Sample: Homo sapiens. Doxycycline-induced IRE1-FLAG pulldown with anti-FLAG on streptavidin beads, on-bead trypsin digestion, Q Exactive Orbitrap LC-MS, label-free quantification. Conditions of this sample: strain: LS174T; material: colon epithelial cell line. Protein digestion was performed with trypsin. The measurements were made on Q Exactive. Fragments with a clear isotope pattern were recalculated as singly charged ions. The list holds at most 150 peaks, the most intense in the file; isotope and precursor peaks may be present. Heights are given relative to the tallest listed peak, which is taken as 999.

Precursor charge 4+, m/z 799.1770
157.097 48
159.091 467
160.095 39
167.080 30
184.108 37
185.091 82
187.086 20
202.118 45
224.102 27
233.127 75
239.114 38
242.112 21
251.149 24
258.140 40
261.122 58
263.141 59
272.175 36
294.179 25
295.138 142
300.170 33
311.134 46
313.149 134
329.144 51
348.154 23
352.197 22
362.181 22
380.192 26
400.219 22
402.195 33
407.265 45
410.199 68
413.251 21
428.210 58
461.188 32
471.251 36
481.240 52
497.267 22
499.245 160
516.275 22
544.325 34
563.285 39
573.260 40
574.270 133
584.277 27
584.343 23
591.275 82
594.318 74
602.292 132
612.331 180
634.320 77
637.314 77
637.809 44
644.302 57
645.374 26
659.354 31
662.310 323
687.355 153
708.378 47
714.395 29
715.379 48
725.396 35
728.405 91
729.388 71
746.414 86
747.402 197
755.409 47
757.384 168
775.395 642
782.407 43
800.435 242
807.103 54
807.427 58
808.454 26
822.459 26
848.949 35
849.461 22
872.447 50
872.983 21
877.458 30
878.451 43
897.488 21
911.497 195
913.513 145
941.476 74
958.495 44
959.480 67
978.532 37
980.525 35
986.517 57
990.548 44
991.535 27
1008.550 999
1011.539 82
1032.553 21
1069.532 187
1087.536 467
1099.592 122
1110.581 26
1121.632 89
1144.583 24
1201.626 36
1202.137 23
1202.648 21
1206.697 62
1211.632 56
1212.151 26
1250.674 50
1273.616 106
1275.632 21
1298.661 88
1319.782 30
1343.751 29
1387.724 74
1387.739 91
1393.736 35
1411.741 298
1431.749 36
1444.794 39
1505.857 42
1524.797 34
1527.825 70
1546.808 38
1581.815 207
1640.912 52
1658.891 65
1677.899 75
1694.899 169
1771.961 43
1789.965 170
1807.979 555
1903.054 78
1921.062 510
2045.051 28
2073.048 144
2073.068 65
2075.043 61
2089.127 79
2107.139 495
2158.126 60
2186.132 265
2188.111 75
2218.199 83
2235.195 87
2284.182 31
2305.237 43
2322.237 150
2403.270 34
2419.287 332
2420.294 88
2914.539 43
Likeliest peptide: YPSGSVALPSQWLLIGHHELPPVLHTTML
Estimated confidence: 95%
PTMs: none | Chemical formula: C149H229N37O39S | Precursor error: -0.2 ppm | Share of listed intensity explained: 70% | Backbone bonds with an ion: 21 of 28 | Protein's organism: Homo sapiens | Termini: one end was not made by the enzyme | Order not shown by the fragments: Y1-P2, G4-V6, P22-V23, H25-T27, M28-L29
Peak assignments: 157.097 -> internal PS-CO | 159.091 -> immonium W | 160.095 -> immonium W isotope | 167.080 -> internal PS-H2O | 185.091 -> internal PS | 224.102 -> internal PSG-H2O | 233.127 -> a2 | 239.114 -> internal HT | 242.112 -> internal PSG | 251.149 -> internal LH | 261.122 -> b2 | 263.141 -> y2 | 272.175 -> internal WL-CO | 294.179 -> internal PPV | 295.138 -> internal PSQ-H2O | 300.170 -> internal WL | 313.149 -> internal PSQ | 329.144 -> internal PSGS | 348.154 -> b3 | 352.197 -> internal LHT | 362.181 -> internal HEL-H2O | 380.192 -> internal HEL | 407.265 -> internal LPPV | 413.251 -> internal WLL | 428.210 -> internal PSGSV | 461.188 -> internal GHHE | 499.245 -> internal PSGSVA | 544.325 -> internal PPVLH | 573.260 -> b6-H2O | 591.275 -> b6 | 602.292 -> y5 | 634.320 -> a7 | 644.302 -> b7-H2O | 645.374 -> internal PPVLHT | 662.310 -> b7 | 715.379 -> y6 | 725.396 -> internal PSQWLL | 729.388 -> b20+++ | 747.402 -> a8 | 757.384 -> b8-H2O | 775.395 -> b8 | 782.407 -> y14-H2O++ | 807.103 -> y21+++ | 872.447 -> b9 | 911.497 -> y8 | 941.476 -> b10-H2O | 959.480 -> b10 | 978.532 -> y27+++ | 990.548 -> y9-H2O | 1008.550 -> y9 | 1069.532 -> b11-H2O | 1087.536 -> b11 | 1121.632 -> y10 | 1201.626 -> y21-NH3++ | 1202.137 -> y21-NH3++ isotope | 1202.648 -> y21-NH3++ 2nd isotope | 1250.674 -> y11 | 1273.616 -> b12 | 1387.739 -> y12 | 1524.797 -> y13 | 1581.815 -> y14 | 1694.899 -> y15 | 1789.965 -> y16-H2O | 1807.979 -> y16 | 1903.054 -> y17-H2O | 1921.062 -> y17 | 2045.051 -> a19 | 2073.048 -> b19 | 2089.127 -> y18-H2O | 2107.139 -> y18 | 2158.126 -> a20 | 2186.132 -> b20 | 2235.195 -> y19 | 2322.237 -> y20 | 2419.287 -> y21 | 2420.294 -> y21 isotope | 2914.539 -> b27-NH3